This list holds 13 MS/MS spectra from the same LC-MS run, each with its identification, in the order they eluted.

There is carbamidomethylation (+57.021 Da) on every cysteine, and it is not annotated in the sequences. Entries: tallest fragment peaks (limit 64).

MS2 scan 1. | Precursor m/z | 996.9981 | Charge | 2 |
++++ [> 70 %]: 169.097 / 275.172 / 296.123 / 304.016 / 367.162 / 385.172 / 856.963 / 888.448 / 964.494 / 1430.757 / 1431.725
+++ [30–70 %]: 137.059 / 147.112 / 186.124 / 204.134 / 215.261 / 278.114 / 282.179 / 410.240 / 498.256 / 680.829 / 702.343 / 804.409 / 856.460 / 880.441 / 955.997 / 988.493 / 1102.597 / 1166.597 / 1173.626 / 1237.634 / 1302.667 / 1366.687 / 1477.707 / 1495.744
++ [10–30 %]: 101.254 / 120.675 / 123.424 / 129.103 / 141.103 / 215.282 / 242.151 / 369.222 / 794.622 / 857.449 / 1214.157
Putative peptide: ESPAIQEATM[Oxidation]RPYQVAGK selected as M+1, firm, 99%
Elemental formula: C85H138N24O29S | Taxon: Helicobacter cinaedi | Residues the ladder does not order: E1-A4, T9-V15
Ion assignments: y3 275.172 | b4 385.172 | b4-18 367.162 | precursor-64^2+ 964.494 | b3-18 296.123 | y2 204.134 | b5 498.256 | y10 1166.597 | y10-64 1102.597 | y12 1366.687 | y14^2+ 804.409 | y2-18 186.124 | internal PAI 282.179 | internal PAIQ 410.240 | y13-17 1477.707 | y11 1237.634 | y1 147.112 | y1-18 129.103

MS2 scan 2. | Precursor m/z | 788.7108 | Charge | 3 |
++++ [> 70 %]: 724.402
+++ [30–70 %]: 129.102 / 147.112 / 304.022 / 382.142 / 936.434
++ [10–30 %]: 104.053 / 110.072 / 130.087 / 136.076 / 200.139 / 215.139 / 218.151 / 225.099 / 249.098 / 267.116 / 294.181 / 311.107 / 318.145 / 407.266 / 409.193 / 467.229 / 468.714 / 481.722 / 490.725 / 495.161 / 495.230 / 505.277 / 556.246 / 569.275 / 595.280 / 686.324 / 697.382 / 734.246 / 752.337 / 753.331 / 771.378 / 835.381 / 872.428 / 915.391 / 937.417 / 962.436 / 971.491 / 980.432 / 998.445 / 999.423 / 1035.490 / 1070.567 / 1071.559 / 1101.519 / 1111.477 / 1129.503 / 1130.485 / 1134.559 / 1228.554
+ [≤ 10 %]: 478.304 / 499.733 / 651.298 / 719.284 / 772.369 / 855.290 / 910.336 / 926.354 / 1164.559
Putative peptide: EISHQSNTTMVVVTHEM[Oxidation]GFAK selected as M+2, firm, 99%
Elemental formula: C100H160N28O34S2 | Taxon: Helicobacter cinaedi | Residues the ladder does not order: E1-H4, S6-T9, H15-E16, M17-F19
Ion assignments: y1-18 129.102 | y1 147.112 | y8 936.434 | immonium H 110.072 | y9-64 971.491 | y9 1035.490 | y8-64 872.428 | y7-64 771.378 | y1-17 130.087 | b11 1228.554 | b9-18 980.432 | b9 998.445 | b10 1129.503 | b4 467.229 | immonium M 104.053 | b10-18 1111.477 | y7 835.381 | a2 215.139 | y2 218.151 | b5 595.280 | y10 1134.559 | b9-18^2+ 490.725 | y2-18 200.139 | b17-17^2+ 962.436 | y10-64 1070.567 | y8^2+ 468.714 | y5-64 505.277 | b10-18^2+ 556.246 | y5 569.275 | y7-18^2+ 409.193 | b9^2+ 499.733

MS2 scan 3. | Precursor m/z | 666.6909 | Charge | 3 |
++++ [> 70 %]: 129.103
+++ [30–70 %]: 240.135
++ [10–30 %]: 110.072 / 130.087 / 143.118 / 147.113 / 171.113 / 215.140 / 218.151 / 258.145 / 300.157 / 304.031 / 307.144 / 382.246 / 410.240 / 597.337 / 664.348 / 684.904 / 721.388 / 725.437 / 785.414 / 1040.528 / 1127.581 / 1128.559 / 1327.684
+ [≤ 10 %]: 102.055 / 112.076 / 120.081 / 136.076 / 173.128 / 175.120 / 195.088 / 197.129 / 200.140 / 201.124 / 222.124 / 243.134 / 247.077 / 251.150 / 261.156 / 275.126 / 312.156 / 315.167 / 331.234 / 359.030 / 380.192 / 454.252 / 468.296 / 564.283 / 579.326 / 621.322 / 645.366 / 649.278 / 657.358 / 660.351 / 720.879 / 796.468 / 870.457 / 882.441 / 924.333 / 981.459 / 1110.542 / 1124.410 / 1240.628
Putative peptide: EKGIEISLSDEAKEHIAK selected as M+1, firm, 99%
Elemental formula: C86H145N23O31 | Taxon: Helicobacter cinaedi | Residues the ladder does not order: E1-K2, S7-L8, D10-E11
Ion assignments: y1-18 129.103 | b2-18 240.135 | y1 147.113 | y10 1127.581 | y14^2+ 785.414 | internal GI-28 143.118 | y2 218.151 | internal GIE 300.157 | y1-17 130.087 | immonium H 110.072 | y12 1327.684 | y12^2+ 664.348 | internal IE-28 215.140 | internal GI 171.113 | y6 725.437 | y5 597.337 | b2 258.145 | y9 1040.528 | b4-18 410.240 | y16^2+ 870.457 | y7 796.468 | y2-18 200.140 | internal HI 251.150 | b3 315.167 | a1 102.055 | y10-17 1110.542 | y10^2+ 564.283 | y13^2+ 720.879 | y2-17 201.124 | y5-18 579.326 | internal IE 243.134 | y3 331.234 | precursor-18^3+ 660.351 | y8-18^2+ 454.252 | internal EHI 380.192 | y4 468.296

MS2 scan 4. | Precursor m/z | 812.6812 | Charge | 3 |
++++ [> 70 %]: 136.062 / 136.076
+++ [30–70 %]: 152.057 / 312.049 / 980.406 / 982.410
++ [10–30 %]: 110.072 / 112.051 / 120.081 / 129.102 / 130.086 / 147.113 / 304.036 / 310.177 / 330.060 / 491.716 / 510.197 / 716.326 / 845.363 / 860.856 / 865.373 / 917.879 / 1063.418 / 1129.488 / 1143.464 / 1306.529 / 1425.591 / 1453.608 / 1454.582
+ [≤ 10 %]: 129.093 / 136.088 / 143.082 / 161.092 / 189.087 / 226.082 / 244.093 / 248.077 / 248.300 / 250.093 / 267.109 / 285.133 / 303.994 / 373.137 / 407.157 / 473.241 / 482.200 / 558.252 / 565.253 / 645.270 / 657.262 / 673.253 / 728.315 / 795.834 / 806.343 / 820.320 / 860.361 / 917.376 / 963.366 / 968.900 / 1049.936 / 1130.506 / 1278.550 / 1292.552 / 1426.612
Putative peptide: STNYRQDDYYFHENEYYK selected as M+1, firm, 99%
Elemental formula: C110H143N27O37 | Residues the ladder does not order: S1-T2, N3-D7
Ion assignments: immonium Y 136.076 | b8 980.406 | y7 982.410 | immonium H 110.072 | b9 1143.464 | y1-18 129.102 | y1 147.113 | y1-17 130.086 | b11 1453.608 | y2 310.177 | immonium F 120.081 | y7^2+ 491.716 | y6 845.363 | b14^2+ isotope 917.879 | b10 1306.529 | b13^2+ isotope 860.856 | b7 865.373 | b16^2+ 1063.418 | internal HENE 510.197 | y8 1129.488 | y5 716.326 | y3 473.241 | b13^2+ 860.361 | y8^2+ 565.253 | y10^2+ 728.315 | internal FH 285.133 | a2 161.092 | b8-17 963.366 | b14^2+ 917.376 | b2 189.087 | internal NEY 407.157 | internal HE 267.109 | b12^2+ 795.834 | internal QD 244.093 | b8-17^2+ 482.200 | internal ENE 373.137 | y9 1292.552 | precursor-18^3+ 806.343

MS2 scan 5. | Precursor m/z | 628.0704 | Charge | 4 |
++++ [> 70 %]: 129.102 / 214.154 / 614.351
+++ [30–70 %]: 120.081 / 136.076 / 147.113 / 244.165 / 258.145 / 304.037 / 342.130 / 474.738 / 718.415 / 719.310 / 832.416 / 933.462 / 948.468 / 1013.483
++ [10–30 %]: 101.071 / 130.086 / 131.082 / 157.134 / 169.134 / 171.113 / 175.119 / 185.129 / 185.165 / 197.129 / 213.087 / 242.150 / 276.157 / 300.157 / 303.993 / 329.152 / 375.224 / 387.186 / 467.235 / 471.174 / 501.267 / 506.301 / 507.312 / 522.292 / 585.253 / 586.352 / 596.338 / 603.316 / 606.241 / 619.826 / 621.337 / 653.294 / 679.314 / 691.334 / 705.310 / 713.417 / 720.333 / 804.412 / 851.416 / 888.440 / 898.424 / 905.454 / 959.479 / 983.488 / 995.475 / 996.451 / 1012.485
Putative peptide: KVESGLVSADM[Oxidation]N[Deamidated]GKELDPVFVEK selected as M+1, good, 90%
Elemental formula: C109H178N26O39S | Taxon: Helicobacter cinaedi | Residues the ladder does not order: K1-G5, S8-D17, P18-V19
Ion assignments: b6 614.351 | y1-18 129.102 | y6 718.415 | immonium F 120.081 | y1 147.113 | y2-18 258.145 | y4 522.292 | a6 586.352 | b7 713.417 | y2 276.157 | b5 501.267 | y16^2+ 898.424 | y3 375.224 | y1-17 130.086 | internal ESGL 387.186 | b6-18 596.338

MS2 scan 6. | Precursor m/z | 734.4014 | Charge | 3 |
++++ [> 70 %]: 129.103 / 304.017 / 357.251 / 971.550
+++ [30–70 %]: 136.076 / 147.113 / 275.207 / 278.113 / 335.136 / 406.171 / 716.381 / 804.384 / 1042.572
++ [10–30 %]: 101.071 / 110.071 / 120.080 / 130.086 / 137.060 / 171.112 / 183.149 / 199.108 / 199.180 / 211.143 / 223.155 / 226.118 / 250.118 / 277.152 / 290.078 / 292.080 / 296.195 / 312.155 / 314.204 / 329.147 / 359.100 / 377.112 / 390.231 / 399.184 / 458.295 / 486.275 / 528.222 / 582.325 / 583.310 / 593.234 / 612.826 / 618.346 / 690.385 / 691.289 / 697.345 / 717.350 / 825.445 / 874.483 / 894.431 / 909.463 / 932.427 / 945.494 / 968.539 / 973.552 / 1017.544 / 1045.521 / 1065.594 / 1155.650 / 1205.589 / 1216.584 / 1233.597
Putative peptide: LPTAEEYLQIAPQKIDDKK selected as M+1, firm, 99%
Elemental formula: C99H162N24O32 | Taxon: Helicobacter cinaedi | Residues the ladder does not order: L1-P2, T3-Y7, L8-Q9, Q13-K14, I15-D16
Ion assignments: y8 971.550 | y1-18 129.103 | y1 147.113 | immonium Y 136.076 | b7 804.384 | y9 1042.572 | y2 275.207 | b2 211.143 | internal PQKIDD 697.345 | a2 183.149 | y1-17 130.086 | b9 1045.521 | internal PTAE 399.184 | internal PTAEEY 691.289 | y3 390.231 | immonium Q 101.071 | y12-17^2+ 690.385 | y5 618.346 | y8^2+ 486.275 | internal PQKID 582.325 | y10 1155.650 | y7 874.483

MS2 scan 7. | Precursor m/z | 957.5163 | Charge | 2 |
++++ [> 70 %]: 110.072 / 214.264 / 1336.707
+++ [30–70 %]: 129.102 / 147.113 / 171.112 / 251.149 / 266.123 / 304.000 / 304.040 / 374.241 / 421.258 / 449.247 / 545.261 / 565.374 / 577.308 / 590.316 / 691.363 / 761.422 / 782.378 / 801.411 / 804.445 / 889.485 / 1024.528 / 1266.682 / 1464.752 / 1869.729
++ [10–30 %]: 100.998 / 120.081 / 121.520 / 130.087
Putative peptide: TPLHQALQGYLTSENIK selected as M+1, firm, 99%
Elemental formula: C85H137N23O27 | Taxon: Helicobacter cinaedi | Residues the ladder does not order: T1-L3, A6-L7, G9-Y10, S13-E14, N15-I16
Ion assignments: y12 1336.707 | immonium H 110.072 | y1-18 129.102 | y1 147.113 | y14^2+ 801.411 | b4 449.247 | y5 590.316 | y6 691.363 | y9 1024.528 | internal LH 251.149 | y3 374.241 | b8 889.485 | internal HQ 266.123 | y7 804.445 | b5 577.308 | y13 1464.752 | a2 171.112 | a4 421.258 | b7 761.422 | y1-17 130.087

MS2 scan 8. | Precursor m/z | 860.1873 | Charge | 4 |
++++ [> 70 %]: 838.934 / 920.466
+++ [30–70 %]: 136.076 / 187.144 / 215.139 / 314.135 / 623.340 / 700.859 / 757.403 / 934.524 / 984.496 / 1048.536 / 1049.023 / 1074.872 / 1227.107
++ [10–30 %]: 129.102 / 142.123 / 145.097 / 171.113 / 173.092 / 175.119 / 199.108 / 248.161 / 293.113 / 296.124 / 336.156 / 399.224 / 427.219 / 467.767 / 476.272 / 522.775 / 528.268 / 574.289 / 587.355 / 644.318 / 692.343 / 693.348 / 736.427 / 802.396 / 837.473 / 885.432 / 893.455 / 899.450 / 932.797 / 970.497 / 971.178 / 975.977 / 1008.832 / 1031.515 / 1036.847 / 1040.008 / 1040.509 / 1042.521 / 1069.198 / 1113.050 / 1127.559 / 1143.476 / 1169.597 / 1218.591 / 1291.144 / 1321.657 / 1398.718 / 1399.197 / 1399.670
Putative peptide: ITPTDITNKDIEQQYYIINEGERDEAIVR selected as M+1, good, 95%
Elemental formula: C149H238N40O53 | Taxon: Helicobacter cinaedi | Residues the ladder does not order: I1-T2, T7-N8, N19-E20, G21-D24, E25-V28
Ion assignments: y14^2+ 838.934 | y15^2+ 920.466 | immonium Y 136.076 | y17^2+ 1048.536 | internal PTD 314.135 | a2 187.144 | y16^2+ 984.496 | y13^2+ 757.403 | y12^2+ 700.859 | y27^3+ 1074.872 | y20^2+ 1227.107 | b2 215.139 | b6-18 623.340 | y18^2+ 1113.050 | internal TP-28 171.113 | internal TP 199.108 | y19^2+ 1169.597 | y11^2+ 644.318 | y1 175.119 | y17-17^2+ isotope 1040.509 | y26^3+ 1042.521 | y5 587.355 | y25^3+ 1008.832 | y23^3+ 932.797 | internal PTDI 427.219 | y24^3+ 970.497 | y16-17^2+ 975.977 | y9^2+ 522.775 | internal PTD-18 296.124 | y17-17^2+ 1040.008 | b5 528.268 | y21^2+ 1291.144 | y12-17^2+ 692.343 | y20-17^2+ 1218.591

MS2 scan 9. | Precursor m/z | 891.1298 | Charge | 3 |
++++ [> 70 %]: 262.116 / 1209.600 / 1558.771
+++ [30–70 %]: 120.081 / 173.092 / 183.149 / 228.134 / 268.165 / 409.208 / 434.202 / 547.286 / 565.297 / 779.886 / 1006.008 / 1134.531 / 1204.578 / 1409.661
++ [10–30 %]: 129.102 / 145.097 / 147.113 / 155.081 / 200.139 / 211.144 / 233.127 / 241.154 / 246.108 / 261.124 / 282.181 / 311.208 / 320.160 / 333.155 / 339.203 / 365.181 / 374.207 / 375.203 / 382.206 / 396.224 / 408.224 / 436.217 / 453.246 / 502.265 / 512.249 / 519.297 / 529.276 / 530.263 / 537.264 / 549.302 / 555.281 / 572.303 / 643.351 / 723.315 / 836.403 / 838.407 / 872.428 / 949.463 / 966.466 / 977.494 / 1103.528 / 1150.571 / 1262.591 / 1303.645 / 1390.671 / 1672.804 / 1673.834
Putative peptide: TAFNLIGPLANPASVTHQCIGVFDK selected as M+1, firm, 99%
Elemental formula: C120H188N32O35S | Taxon: Helicobacter cinaedi | Residues the ladder does not order: T1-A2, P8-L9, P12-A13, C19-I20, G21-V22, F23-D24
Ion assignments: y14 1558.771 | internal FN 262.116 | immonium F 120.081 | b5 547.286 | y19^2+ 1006.008 | y10 1204.578 | y5 565.297 | y3 409.208 | y14^2+ 779.886 | b2 173.092 | b4 434.202 | internal IGP 268.165 | internal NL 228.134 | internal PL-28 183.149 | b5-17 530.263 | y18^2+ 977.494 | internal FNL 375.203 | a2 145.097 | y16^2+ 872.428 | y1-18 129.102 | y12 1390.671 | y7 838.407 | b2-18 155.081 | internal GPLA 339.203 | internal PLA 282.181 | y9 1103.528 | internal PLAN 396.224 | internal PL 211.144 | y1 147.113 | b3 320.160 | internal NL-28 200.139 | y8 966.466 | y15 1672.804 | y11 1303.645 | internal AFN 333.155 | b5-18 529.276

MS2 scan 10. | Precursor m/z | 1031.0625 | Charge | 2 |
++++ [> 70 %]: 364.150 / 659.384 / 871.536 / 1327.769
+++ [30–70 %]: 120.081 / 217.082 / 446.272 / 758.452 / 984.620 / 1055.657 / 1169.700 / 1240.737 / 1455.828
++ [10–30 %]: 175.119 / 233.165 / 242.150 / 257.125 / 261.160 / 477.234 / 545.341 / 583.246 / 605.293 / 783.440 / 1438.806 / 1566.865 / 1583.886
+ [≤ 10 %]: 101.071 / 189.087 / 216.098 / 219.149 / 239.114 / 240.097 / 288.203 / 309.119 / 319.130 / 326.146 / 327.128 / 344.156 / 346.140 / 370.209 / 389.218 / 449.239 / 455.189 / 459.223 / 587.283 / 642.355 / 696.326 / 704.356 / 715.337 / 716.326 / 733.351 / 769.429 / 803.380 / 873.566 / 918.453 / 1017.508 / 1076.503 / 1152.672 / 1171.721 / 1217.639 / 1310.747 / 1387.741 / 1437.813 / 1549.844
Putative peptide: SEFLQQSANALLVNVGTLR selected as M+1, firm, 99%
Elemental formula: C90H150N26O29 | Residues the ladder does not order: S1-E2, G16-T17
Ion assignments: b3 364.150 | y13 1327.769 | y6 659.384 | y8 871.536 | b2 217.082 | y7 758.452 | y11 1169.700 | y9 984.620 | y14 1455.828 | y12 1240.737 | y4 446.272 | immonium F 120.081 | y10 1055.657 | b4 477.234 | y15 1583.886 | y14-17 1438.806 | y1 175.119 | internal FL-28 233.165 | internal LQ 242.150 | y5 545.341 | internal FL 261.160 | internal QQ 257.125 | y15-17 1566.865 | b5 605.293 | y15-18^2+ 783.440 | internal FLQ 389.218 | a2 189.087 | b10 1076.503 | a4 449.239 | b3-18 346.140 | y6-17 642.355 | internal QQS 344.156 | y14-18 1437.813 | y13-17 1310.747 | b4-18 459.223 | internal LQQ 370.209 | b6 733.351 | immonium Q 101.071 | b5-18 587.283 | y2 288.203 | y11-17 1152.672 | internal QS 216.098 | b6-18 715.337 | internal QQS-18 326.146 | b6-17 716.326

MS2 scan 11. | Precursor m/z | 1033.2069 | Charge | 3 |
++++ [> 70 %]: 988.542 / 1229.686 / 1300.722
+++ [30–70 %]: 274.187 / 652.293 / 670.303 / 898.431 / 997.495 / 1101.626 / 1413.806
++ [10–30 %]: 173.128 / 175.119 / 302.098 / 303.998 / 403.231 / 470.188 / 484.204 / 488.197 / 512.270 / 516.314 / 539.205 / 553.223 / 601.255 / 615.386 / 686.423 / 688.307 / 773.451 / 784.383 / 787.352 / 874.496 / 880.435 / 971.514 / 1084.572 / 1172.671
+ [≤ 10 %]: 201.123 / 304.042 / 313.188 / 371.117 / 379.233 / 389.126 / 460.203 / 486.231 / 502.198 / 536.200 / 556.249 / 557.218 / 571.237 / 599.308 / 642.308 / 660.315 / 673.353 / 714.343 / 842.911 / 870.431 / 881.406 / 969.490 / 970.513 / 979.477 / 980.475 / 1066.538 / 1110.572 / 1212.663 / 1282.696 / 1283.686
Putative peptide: SIN[Deamidated]GESVPISVDSGQNVIAGAINTSAVLEVR, good, 95%
Elemental formula: C131H221N37O49 | Residues the ladder does not order: S1-I2, N3-V17
Ion assignments: y12 1229.686 | y13 1300.722 | y9 988.542 | y10 1101.626 | y14 1413.806 | b7-18 670.303 | y2 274.187 | y8 874.496 | y7 773.451 | y11 1172.671 | y4 516.314 | y1 175.119 | y6 686.423 | internal N[Deamidated]GE 302.098 | b5-18 484.204 | a2 173.128 | internal PISVD 512.270 | y9-17 971.514 | y5 615.386 | y3 403.231 | b9-18 880.435 | y13-17 1283.686 | b11-18 1066.538 | b6-18 571.237 | y12-17 1212.663 | internal PISVDS 599.308 | b2 201.123 | internal IAGA 313.188

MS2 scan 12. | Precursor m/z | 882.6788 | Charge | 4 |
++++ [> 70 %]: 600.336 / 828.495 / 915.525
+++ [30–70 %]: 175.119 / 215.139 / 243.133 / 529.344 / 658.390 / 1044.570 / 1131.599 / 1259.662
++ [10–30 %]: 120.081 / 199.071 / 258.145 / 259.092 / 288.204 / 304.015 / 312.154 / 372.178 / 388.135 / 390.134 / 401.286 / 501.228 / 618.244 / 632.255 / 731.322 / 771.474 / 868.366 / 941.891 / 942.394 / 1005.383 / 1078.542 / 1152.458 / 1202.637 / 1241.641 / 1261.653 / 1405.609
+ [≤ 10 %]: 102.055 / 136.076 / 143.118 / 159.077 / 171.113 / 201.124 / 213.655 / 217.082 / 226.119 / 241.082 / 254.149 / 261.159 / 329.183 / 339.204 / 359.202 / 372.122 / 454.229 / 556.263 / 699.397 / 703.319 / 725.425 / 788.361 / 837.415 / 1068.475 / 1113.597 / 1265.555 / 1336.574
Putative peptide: IEEEMVGMEDSERAEFLASLGASESGLEQIIR selected as M+2, firm, 99%
Elemental formula: C148H241N39O56S2 | Taxon: Helicobacter cinaedi | Residues the ladder does not order: I1-E2, M8-E15, L17-L20
Ion assignments: y8 915.525 | y7 828.495 | y10 1131.599 | y5 658.390 | y12 1259.662 | y1 175.119 | b2 243.133 | y9 1044.570 | a2 215.139 | y4 529.344 | y2 288.204 | immonium F 120.081 | y6 771.474 | b16^2+ isotope 942.394 | y3 401.286 | internal EE 259.092 | b15^2+ 868.366 | b6 731.322 | y11 1202.637 | b4 501.228 | internal EEE 388.135 | b3 372.178 | b5 632.255 | internal SLG 258.145 | b16^2+ 941.891 | internal EEM 390.134 | y12-18 1241.641 | internal SE-18 199.071 | y10-18 1113.597 | internal SE 217.082 | internal LG 171.113 | internal EEM-18 372.122 | internal LG-28 143.118 | internal SL 201.124 | immonium E 102.055 | internal ASLG 329.183 | internal AS 159.077 | internal EE-18 241.082 | internal FL 261.159 | b7 788.361 | b19-18^2+ 1068.475

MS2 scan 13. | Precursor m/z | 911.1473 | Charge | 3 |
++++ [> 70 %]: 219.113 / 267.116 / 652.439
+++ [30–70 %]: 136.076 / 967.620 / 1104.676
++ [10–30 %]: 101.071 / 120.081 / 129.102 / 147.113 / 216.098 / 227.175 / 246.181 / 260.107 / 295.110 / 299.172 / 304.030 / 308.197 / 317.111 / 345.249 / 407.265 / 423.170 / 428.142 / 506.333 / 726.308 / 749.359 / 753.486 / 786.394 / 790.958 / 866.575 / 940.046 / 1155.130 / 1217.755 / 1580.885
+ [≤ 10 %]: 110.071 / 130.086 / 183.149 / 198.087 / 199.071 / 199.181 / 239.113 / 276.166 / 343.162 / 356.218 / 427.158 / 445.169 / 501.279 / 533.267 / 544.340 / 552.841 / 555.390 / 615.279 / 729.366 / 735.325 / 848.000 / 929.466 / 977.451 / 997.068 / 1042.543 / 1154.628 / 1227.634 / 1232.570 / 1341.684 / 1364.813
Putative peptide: YMQSNDINALSEFIHTLTPPIVVK selected as M+1, firm, 98%
Elemental formula: C124H196N30O37S | Taxon: Helicobacter cinaedi | Residues the ladder does not order: Y1-M2, S4-I7, N8-L10, S11-E12, P20-I21
Ion assignments: y6 652.439 | a2 267.116 | y10 1104.676 | immonium Y 136.076 | y9 967.620 | internal PPIV 407.265 | y7 753.486 | y2 246.181 | immonium Q 101.071 | y1 147.113 | y3 345.249 | internal PPI 308.197 | b2 295.110 | y1-18 129.102 | y17^2+ 940.046 | b3 423.170 | y14^2+ 790.958 | internal SND 317.111 | internal MQ 260.107 | y14 1580.885 | internal PPIVV 506.333 | y8 866.575 | y21^2+ isotope 1155.130 | immonium F 120.081 | y11 1217.755 | internal QS 216.098 | internal INA 299.172 | y10^2+ 552.841 | y1-17 130.086 | internal QSND 445.169 | internal NDI 343.162 | immonium H 110.071 | y21^2+ 1154.628 | y5 555.390 | y12 1364.813 | internal QS-18 198.087 | internal HT 239.113

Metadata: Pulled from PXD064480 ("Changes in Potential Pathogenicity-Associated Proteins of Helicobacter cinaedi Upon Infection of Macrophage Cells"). Origin (species): Helicobacter cinaedi CCUG 18818 = ATCC BAA-847. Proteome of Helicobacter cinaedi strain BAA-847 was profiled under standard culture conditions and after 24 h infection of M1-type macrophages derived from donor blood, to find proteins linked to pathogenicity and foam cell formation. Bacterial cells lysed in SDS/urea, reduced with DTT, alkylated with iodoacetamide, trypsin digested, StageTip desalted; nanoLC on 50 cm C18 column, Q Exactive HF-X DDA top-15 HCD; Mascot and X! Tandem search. Recorded for this sample: strain: ATCC BAA-847. Protease used: trypsin.